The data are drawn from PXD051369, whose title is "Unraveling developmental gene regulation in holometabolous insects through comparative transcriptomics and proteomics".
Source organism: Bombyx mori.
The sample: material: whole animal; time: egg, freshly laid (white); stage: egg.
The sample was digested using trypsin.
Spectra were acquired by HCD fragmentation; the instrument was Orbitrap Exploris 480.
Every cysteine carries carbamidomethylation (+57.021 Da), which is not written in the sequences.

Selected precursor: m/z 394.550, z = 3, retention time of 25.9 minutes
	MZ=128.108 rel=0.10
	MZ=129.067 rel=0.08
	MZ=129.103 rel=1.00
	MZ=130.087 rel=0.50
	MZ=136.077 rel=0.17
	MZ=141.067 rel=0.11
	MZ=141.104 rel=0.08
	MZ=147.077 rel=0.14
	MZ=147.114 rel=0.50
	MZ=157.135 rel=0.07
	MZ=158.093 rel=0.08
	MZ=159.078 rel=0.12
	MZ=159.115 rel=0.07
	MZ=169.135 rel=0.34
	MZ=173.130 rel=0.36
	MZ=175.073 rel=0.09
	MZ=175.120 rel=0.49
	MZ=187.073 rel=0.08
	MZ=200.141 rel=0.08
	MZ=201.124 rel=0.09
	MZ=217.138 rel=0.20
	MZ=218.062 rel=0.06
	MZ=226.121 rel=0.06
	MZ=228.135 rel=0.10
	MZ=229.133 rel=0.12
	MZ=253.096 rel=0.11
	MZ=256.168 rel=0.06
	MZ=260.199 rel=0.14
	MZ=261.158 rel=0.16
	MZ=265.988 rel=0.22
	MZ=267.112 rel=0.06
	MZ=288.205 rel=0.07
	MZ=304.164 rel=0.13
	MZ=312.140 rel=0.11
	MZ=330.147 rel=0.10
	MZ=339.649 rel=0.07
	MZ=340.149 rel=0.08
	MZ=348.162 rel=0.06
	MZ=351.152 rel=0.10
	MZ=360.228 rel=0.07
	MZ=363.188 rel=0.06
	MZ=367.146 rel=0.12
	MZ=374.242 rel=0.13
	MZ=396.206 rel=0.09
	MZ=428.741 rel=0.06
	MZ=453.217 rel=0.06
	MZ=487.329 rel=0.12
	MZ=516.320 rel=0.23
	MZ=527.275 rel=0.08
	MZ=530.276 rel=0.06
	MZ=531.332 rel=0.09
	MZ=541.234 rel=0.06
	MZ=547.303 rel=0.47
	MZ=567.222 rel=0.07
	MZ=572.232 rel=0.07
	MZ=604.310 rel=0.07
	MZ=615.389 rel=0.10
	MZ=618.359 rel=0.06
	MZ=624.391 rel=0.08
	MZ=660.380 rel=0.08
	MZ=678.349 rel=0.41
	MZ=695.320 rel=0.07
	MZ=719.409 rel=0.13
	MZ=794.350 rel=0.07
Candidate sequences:
1) KGENEHINLK, firm
PTMs: none; Chemical formula: C50H84N16O17; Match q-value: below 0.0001; Protein match: Small ubiquitin-related modifier (Smt3, Q2VEW6); Neutral mass: 1180.628 Da; Stretches of unproven order: G2-E5
Peak labels: y1-H2O+ = 129.103; y1-NH3+ = 130.087; y1+ = 147.114; y2+ = 260.199; b6-NH3++ = 339.649; b6++ = 348.162; y3+ = 374.242; b8-NH3++ = 453.217; y4+ = 487.329; y9++ = 527.275; b5-NH3+ = 541.234; y5+ = 624.391; b6+ = 695.320